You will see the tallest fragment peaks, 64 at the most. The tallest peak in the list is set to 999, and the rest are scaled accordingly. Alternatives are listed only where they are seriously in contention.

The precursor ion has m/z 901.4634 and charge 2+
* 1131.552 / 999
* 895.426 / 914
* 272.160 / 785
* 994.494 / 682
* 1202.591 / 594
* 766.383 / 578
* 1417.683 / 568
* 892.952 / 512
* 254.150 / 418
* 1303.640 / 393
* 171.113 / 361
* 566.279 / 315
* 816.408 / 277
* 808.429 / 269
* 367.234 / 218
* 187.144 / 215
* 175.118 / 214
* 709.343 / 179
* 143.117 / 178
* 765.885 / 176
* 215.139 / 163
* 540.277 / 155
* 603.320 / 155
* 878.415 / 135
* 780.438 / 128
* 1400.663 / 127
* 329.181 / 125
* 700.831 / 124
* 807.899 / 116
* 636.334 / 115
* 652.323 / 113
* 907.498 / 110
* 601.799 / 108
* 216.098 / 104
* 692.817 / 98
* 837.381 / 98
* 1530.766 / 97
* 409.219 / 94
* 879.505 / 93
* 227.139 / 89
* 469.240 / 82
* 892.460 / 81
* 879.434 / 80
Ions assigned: y1 +R 175.118; y5 603.320; y6 +Y 766.383; y7 +E 895.426; y8 +V 994.494; y9 +H 1131.552; y9^2+ 566.279; y10 +A 1202.591; y10^2+ 601.799; y11 +T 1303.640; y11^2+ 652.323; y12 +N 1417.683; y12^2+ 709.343; y13 +I 1530.766; y13^2+ 765.885; y14^2+ +T 816.408; b2 +GI 171.113; b3 +T 272.160; b8 808.429; b9 +V 907.498; y14-17^2+ 807.899; b3-18 254.150; b4-18 367.234; a2 143.117; a8 780.438; a9 879.505; precursor-18^2+ 892.460; precursor-17^2+ 892.952; IT-28 internal 187.144; IT internal 215.139; NT internal 216.098; TIN internal 329.181; TAHV internal 409.219
Best candidate: GITINTAHVEYNSNIR
Reliability: 99%
PTMs: none | Molecular formula: C77H124N24O26 | Share of listed intensity explained: 90% | Backbone bonds with an ion: 11 of 15

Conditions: Sample details: material: biological traces on historical clothing; extract: SDS-PAGE single band, trypsin digest. Protease: trypsin. Recorded on Orbitrap Astral.